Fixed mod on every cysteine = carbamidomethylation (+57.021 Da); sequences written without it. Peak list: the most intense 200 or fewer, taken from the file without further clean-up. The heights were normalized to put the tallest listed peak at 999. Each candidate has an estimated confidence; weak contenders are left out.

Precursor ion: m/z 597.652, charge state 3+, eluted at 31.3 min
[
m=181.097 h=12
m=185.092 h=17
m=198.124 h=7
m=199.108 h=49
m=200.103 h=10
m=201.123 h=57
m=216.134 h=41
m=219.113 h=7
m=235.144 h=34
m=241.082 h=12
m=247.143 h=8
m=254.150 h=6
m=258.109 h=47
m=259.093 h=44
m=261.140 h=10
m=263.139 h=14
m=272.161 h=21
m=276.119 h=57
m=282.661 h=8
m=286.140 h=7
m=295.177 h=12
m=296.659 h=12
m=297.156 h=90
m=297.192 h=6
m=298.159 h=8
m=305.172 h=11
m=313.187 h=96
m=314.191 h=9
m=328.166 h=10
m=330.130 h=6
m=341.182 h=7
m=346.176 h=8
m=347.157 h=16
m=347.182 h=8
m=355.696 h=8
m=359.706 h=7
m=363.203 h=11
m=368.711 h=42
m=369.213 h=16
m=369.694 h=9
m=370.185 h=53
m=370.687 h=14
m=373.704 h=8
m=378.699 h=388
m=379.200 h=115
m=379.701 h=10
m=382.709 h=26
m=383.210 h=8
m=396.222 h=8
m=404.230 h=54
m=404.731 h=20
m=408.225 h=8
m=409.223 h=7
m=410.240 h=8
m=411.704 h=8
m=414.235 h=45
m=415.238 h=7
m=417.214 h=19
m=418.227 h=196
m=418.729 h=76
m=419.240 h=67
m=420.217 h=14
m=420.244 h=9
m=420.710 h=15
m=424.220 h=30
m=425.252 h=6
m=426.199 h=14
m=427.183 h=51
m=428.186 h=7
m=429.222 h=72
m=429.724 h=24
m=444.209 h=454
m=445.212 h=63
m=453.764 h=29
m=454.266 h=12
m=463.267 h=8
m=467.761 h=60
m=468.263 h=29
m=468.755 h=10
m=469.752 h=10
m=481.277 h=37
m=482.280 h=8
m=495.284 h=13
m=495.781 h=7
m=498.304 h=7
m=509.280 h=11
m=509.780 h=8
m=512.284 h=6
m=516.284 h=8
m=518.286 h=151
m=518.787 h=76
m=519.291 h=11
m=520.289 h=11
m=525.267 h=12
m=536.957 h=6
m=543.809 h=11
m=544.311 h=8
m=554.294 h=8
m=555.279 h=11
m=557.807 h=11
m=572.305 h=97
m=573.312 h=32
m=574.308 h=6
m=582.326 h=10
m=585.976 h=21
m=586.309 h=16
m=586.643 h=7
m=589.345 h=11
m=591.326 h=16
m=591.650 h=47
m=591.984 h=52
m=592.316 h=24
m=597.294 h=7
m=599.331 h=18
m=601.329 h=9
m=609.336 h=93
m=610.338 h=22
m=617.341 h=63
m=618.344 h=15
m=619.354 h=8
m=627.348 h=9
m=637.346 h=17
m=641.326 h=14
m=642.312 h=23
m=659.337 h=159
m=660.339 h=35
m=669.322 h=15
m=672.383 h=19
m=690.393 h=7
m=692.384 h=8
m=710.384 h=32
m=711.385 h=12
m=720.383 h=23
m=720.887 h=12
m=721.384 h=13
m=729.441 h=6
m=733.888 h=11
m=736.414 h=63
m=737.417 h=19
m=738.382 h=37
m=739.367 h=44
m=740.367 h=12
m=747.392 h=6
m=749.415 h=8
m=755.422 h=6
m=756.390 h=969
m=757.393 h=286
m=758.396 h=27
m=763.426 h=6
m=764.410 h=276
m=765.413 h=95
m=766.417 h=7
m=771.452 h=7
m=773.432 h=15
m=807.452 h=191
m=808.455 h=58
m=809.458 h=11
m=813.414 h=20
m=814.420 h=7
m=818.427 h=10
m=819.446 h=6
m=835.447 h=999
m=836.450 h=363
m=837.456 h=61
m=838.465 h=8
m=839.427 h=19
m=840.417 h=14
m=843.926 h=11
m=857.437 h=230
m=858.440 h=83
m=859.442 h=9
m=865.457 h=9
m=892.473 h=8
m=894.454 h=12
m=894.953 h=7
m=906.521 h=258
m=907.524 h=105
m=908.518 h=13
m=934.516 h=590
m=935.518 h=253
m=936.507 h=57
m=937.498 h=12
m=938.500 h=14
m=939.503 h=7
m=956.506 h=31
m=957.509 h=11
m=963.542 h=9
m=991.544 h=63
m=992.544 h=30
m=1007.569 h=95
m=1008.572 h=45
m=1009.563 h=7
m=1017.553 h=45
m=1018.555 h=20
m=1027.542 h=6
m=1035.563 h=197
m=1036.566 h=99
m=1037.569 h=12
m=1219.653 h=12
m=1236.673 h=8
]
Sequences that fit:
1. YVRPTFAVTPSKPAQE (confident, 99%)
Matched intensity: 90% | Bond coverage: 12 of 15 | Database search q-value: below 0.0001 | Protein match: NADH dehydrogenase [ubiquinone] 1 alpha subcomplex subunit 13 (CTHT_0049240, G0SB83) | Protein's organism: Chaetomium thermophilum | Measured neutral mass: 1789.934 Da | Stretches of unproven order: Y1-V2, P4-T5, Q15-E16
Assigned peaks:
int. PT-H2O 181.097
int. PS 185.092
int. SK-H2O 198.124
int. PT 199.108
int. AQ 200.103
int. VT 201.123
int. SK 216.134
int. FA 219.113
a2 235.144
int. AVT-H2O 254.150
y2-H2O 258.109
y2-NH3 259.093
b2 263.139
int. AVT 272.161
y2 276.119
int. TPS 286.140
int. PSK-H2O 295.177
int. PAQ 297.156
int. KPA 297.192
int. PAQ isotope 298.159
int. PSK 313.187
int. PSK isotope 314.191
int. PTF-H2O 328.166
y3-NH3 330.130
int. PTF 346.176
y3 347.157
int. AVTP 369.213
y7-H2O++ 369.694
y7-NH3++ 370.185
y7-NH3++ isotope 370.687
b6-H2O++ 373.704
y7++ 378.699
y7++ isotope 379.200
y7++ 2nd isotope 379.701
b6++ 382.709
b6++ isotope 383.210
b7-H2O++ 409.223
int. PSKP 410.240
int. TPSK 414.235
int. TPSK isotope 415.238
int. PTFA 417.214
b7++ 418.227
b7++ isotope 418.729
b3 419.240
y8-H2O++ 420.217
b3 isotope 420.244
y8-NH3++ 420.710
int. KPAQ 425.252
y4-H2O 426.199
y4-NH3 427.183
y4-NH3 isotope 428.186
y8++ 429.222
y8++ isotope 429.724
y4 444.209
y4 isotope 445.212
b8++ 467.761
b8++ isotope 468.263
y9-H2O++ 469.752
int. PSKPA 481.277
int. PSKPA isotope 482.280
b9-H2O++ 509.280
b9-H2O++ isotope 509.780
int. PTFAV 516.284
b9++ 518.286
b9++ isotope 518.787
b9++ 2nd isotope 519.291
y5-H2O 554.294
y5-NH3 555.279
b10-H2O++ 557.807
y5 572.305
y5 isotope 573.312
a5 589.345
precursor-H2O+++ 591.650
precursor-H2O+++ isotope 591.984
precursor-H2O+++ 2nd isotope 592.316
b5-H2O 599.331
int. PSKPAQ 609.336
int. PSKPAQ isotope 610.338
b5 617.341
b5 isotope 618.344
y6-H2O 641.326
y6-NH3 642.312
y6 659.337
y6 isotope 660.339
a6 736.414
a6 isotope 737.417
y7-H2O 738.382
y7-NH3 739.367
y7-NH3 isotope 740.367
b14-H2O++ 749.415
y7 756.390
y7 isotope 757.393
y7 2nd isotope 758.396
b6 764.410
b6 isotope 765.413
b6 2nd isotope 766.417
a7 807.452
a7 isotope 808.455
a7 2nd isotope 809.458
b7-NH3 818.427
b7 835.447
b7 isotope 836.450
b7 2nd isotope 837.456
b7 3rd isotope 838.465
y8-H2O 839.427
y8-NH3 840.417
y8 857.437
y8 isotope 858.440
y8 2nd isotope 859.442
a8 906.521
a8 isotope 907.524
b8 934.516
b8 isotope 935.518
y9-H2O 938.500
y9-H2O isotope 939.503
y9 956.506
y9 isotope 957.509
a9 1007.569
a9 isotope 1008.572
b9-H2O 1017.553
b9-H2O isotope 1018.555
y10 1027.542
b9 1035.563
b9 isotope 1036.566
b9 2nd isotope 1037.569
b11 1219.653

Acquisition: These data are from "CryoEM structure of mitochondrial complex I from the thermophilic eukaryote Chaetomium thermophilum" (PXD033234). The sample under study is from Thermochaetoides thermophila. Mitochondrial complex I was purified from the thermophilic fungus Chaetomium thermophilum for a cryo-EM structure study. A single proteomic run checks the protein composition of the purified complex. Sample details: material: purified mitochondrial complex I. enzyme=trypsin. Fragment spectra were generated by HCD and measured on Orbitrap Fusion Lumos.